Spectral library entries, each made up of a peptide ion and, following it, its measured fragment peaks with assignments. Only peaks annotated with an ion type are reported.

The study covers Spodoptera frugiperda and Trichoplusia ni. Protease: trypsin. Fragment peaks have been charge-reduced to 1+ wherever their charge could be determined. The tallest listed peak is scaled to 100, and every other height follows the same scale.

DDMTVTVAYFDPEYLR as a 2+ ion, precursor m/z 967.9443
<pre>
m/z 120.08 | h 3 | assignment F immonium
m/z 136.08 | h 5 | assignment Y immonium
m/z 171.11 | h 4 | assignment internal VA
m/z 173.13 | h 3 | assignment internal TV-CO
m/z 175.12 | h 12 | assignment y1
m/z 183.11 | h 3 | assignment internal TV-H2O
m/z 201.12 | h 7 | assignment internal TV
m/z 231.06 | h 6 | assignment b2
m/z 362.10 | h 7 | assignment b3
m/z 390.17 | h 4 | assignment internal PEY
m/z 445.14 | h 24 | assignment b4-H2O
m/z 451.27 | h 7 | assignment y3
m/z 463.15 | h 7 | assignment b4
m/z 544.21 | h 6 | assignment b5-H2O
m/z 645.26 | h 4 | assignment b6-H2O
m/z 660.34 | h 4 | assignment y5-NH3
m/z 677.36 | h 100 | assignment y5
m/z 792.39 | h 5 | assignment y6
m/z 939.46 | h 7 | assignment y7
m/z 1102.52 | h 13 | assignment y8
m/z 1173.56 | h 26 | assignment y9
m/z 1272.63 | h 9 | assignment y10
m/z 1373.68 | h 16 | assignment y11
</pre>
Certainty: high, 99%

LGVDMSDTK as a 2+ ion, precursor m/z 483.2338
<pre>
m/z 129.10 | h 100 | assignment y1-H2O
m/z 130.09 | h 27 | assignment y1-NH3
m/z 143.12 | h 13 | assignment a2
m/z 147.11 | h 43 | assignment y1
m/z 171.11 | h 24 | assignment b2
m/z 248.16 | h 40 | assignment y2
m/z 272.12 | h 11 | assignment internal GVD
m/z 363.19 | h 10 | assignment y3
m/z 450.22 | h 15 | assignment y4
m/z 581.26 | h 19 | assignment y5
m/z 696.28 | h 30 | assignment y6
m/z 795.35 | h 9 | assignment y7
m/z 852.37 | h 30 | assignment y8
</pre>
Certainty: high, 99%

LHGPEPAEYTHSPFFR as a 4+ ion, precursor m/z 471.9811
<pre>
m/z 110.07 | h 100 | assignment H immonium
m/z 120.08 | h 58 | assignment F immonium
m/z 136.08 | h 70 | assignment Y immonium
m/z 141.10 | h 26 | assignment internal PA-CO
m/z 169.10 | h 25 | assignment internal PA
m/z 175.12 | h 52 | assignment y1
m/z 199.11 | h 22 | assignment internal PE-CO
m/z 227.10 | h 38 | assignment internal PE
m/z 251.15 | h 72 | assignment b2
m/z 265.12 | h 30 | assignment internal YT
m/z 308.17 | h 38 | assignment b3
m/z 506.27 | h 31 | assignment a5
m/z 516.25 | h 22 | assignment b5-H2O
m/z 534.27 | h 68 | assignment b5
m/z 566.31 | h 91 | assignment y4
m/z 631.32 | h 33 | assignment b6
m/z 653.34 | h 84 | assignment y5
m/z 772.39 | h 38 | assignment y6-H2O
m/z 790.40 | h 73 | assignment y6
m/z 891.45 | h 23 | assignment y7
m/z 1054.51 | h 23 | assignment y8
m/z 1165.54 | h 19 | assignment y9-H2O
</pre>
Certainty: high, 99%

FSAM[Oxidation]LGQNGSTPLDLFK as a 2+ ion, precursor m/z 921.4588
<pre>
m/z 120.08 | h 49 | assignment F immonium
m/z 129.10 | h 24 | assignment y1-H2O
m/z 130.09 | h 18 | assignment y1-NH3
m/z 147.11 | h 33 | assignment y1
m/z 217.10 | h 20 | assignment b2-H2O
m/z 219.08 | h 26 | assignment internal AM[Oxidation]
m/z 233.13 | h 17 | assignment internal M[Oxidation]L-CO
m/z 235.11 | h 9 | assignment b2
m/z 261.13 | h 16 | assignment internal M[Oxidation]L
m/z 288.10 | h 11 | assignment internal SAM[Oxidation]-H2O
m/z 288.13 | h 51 | assignment b3-H2O
m/z 294.18 | h 38 | assignment y2
m/z 306.11 | h 21 | assignment internal SAM[Oxidation]
m/z 306.15 | h 31 | assignment b3
m/z 326.17 | h 49 | assignment internal PLD
m/z 407.27 | h 22 | assignment y3
m/z 435.17 | h 8 | assignment b4-H2O
m/z 439.26 | h 20 | assignment internal PLDL
m/z 453.18 | h 34 | assignment b4
m/z 502.27 | h 10 | assignment b5-CH4SO
m/z 522.29 | h 27 | assignment y4
m/z 732.43 | h 100 | assignment y6
m/z 833.48 | h 15 | assignment y7
m/z 977.53 | h 32 | assignment y9
m/z 1091.58 | h 28 | assignment y10
m/z 1259.63 | h 11 | assignment y12-NH3
m/z 1276.65 | h 50 | assignment y12
m/z 1389.73 | h 17 | assignment y13
</pre>
Certainty: high, 99%

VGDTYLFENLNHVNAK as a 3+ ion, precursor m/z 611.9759
<pre>
m/z 110.07 | h 30 | assignment H immonium
m/z 120.08 | h 40 | assignment F immonium
m/z 129.10 | h 31 | assignment a2
m/z 130.09 | h 14 | assignment y1-NH3
m/z 136.08 | h 100 | assignment Y immonium
m/z 147.11 | h 22 | assignment y1
m/z 157.10 | h 22 | assignment b2
m/z 218.15 | h 11 | assignment y2
m/z 237.12 | h 21 | assignment internal TY-CO
m/z 249.16 | h 21 | assignment internal YL-CO
m/z 256.09 | h 15 | assignment internal GDT-H2O
m/z 265.12 | h 23 | assignment internal TY
m/z 272.12 | h 14 | assignment b3
m/z 274.10 | h 23 | assignment internal GDT
m/z 277.15 | h 14 | assignment internal YL
m/z 332.19 | h 19 | assignment y3
m/z 391.16 | h 17 | assignment internal FEN
m/z 431.26 | h 11 | assignment y4
m/z 568.32 | h 14 | assignment y5
m/z 682.36 | h 18 | assignment y6
m/z 909.49 | h 15 | assignment y8
m/z 1038.53 | h 17 | assignment y9
m/z 1168.58 | h 11 | assignment y10-NH3
m/z 1185.60 | h 37 | assignment y10
m/z 1298.69 | h 15 | assignment y11
</pre>
Certainty: high, 99%